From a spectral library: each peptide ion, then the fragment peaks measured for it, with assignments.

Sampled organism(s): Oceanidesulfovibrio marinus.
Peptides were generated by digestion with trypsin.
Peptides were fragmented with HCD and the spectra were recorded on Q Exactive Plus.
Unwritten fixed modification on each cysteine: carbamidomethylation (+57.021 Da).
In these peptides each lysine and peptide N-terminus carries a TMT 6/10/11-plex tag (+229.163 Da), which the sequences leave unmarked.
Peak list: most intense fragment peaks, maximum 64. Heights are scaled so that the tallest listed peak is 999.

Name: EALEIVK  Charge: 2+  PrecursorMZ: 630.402
• 230.170 — 999 = whole tag
• 599.387 — 517
• 376.275 — 514 = y1
• 110.071 — 469
• 660.340 — 445
• 359.212 — 428 = b1
• 255.145 — 411
• 672.375 — 386 = b4
• 1105.687 — 315
• 430.250 — 296 = b2
• 475.343 — 288 = y2
• 433.296 — 271
• 717.469 — 270 = y4
• 588.428 — 263 = y3
• 785.460 — 259 = b5
• 543.332 — 252 = b3
• 545.312 — 236
• 1104.669 — 223
• 515.273 — 220
• 546.380 — 220
• 343.254 — 204
• 220.267 — 204
• 891.476 — 201
• 714.413 — 199
• 916.469 — 195
• 901.593 — 185 = y6
• 830.553 — 181 = y5
• 175.119 — 180
• 1101.663 — 176
• 874.469 — 176
• 1103.662 — 167
• 614.817 — 165
• 884.525 — 158 = b6
• 272.172 — 150
• 230.113 — 137
• 315.259 — 133
• 550.793 — 123
• 659.463 — 121
• 1100.591 — 118
• 514.770 — 112
• 136.075 — 108
• 987.557 — 104
• 621.401 — 103 = parent-18^2
• 331.217 — 102 = a1
• 550.288 — 95
• 1030.646 — 94
• 856.464 — 92
• 1102.572 — 91
• 614.319 — 91
• 607.850 — 90
• 597.860 — 88
• 501.276 — 87
• 157.595 — 85
• 157.603 — 84
• 173.149 — 83
• 1101.569 — 83
• 788.521 — 76
• 787.520 — 73
• 500.773 — 69
• 773.419 — 68
• 1029.550 — 68
• 542.345 — 65
• 176.159 — 64
• 1106.672 — 64
Probability: 99%